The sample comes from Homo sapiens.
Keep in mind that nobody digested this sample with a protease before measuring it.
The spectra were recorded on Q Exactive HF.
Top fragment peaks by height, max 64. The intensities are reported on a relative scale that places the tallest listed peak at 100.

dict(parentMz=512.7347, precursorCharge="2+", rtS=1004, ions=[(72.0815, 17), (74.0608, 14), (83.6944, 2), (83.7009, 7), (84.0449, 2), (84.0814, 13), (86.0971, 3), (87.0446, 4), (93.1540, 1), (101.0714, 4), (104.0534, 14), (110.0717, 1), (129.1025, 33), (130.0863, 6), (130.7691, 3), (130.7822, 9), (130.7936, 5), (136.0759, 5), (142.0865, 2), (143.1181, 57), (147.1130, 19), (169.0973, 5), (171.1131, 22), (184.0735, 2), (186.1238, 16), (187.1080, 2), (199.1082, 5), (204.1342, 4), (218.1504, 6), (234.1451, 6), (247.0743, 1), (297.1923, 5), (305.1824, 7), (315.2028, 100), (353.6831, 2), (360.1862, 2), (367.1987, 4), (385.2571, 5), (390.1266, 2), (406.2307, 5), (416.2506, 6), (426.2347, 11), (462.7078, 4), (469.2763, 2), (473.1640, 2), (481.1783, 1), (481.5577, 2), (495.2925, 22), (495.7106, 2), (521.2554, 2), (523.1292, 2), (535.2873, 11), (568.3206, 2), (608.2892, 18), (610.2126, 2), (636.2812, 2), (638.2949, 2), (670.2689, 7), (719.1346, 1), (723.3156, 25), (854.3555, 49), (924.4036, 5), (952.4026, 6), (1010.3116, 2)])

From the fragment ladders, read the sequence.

The precursor sits at m/z 512.7347 with charge 2+, so the neutral mass is 1023.455 Da.

y ladder (C-terminus first), start = water + proton (19.018):
y1 147.1130: +128.0952 = K
y2 204.1342: +57.0212 = G
y3 305.1824: +101.0482 = T
y4 406.2307: +101.0483 = T
y5 521.2554: +115.0247 = D
y6 608.2892: +87.0338 = S
y7 723.3156: +115.0264 = D
y8 854.3555: +131.0399 = M
Remaining mass between the last y ion and MH+: 170.11 = tentatively A + V, or G + L/I, order unknown

What the steps support is [170.11 Da]MDSDTTGK; they leave the rest open.

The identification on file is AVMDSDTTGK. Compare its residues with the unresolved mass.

Gap 170.11 -> AV (170.106)
Peptide mass: 1023.454 Da (calculated).

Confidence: 99%
Ions assigned: [(147.1130, "y1"), (204.1342, "y2"), (305.1824, "y3"), (406.2307, "y4"), (521.2554, "y5"), (608.2892, "y6"), (723.3156, "y7"), (854.3555, "y8"), (171.1131, "b2"), (129.1025, "y1-18"), (130.0863, "y1-17"), (186.1238, "y2-18"), (187.1080, "y2-17"), (143.1181, "a2"), (247.0743, "MD internal"), (72.0815, "V immonium"), (74.0608, "T immonium"), (84.0814, "K-17 immonium"), (104.0534, "M immonium")]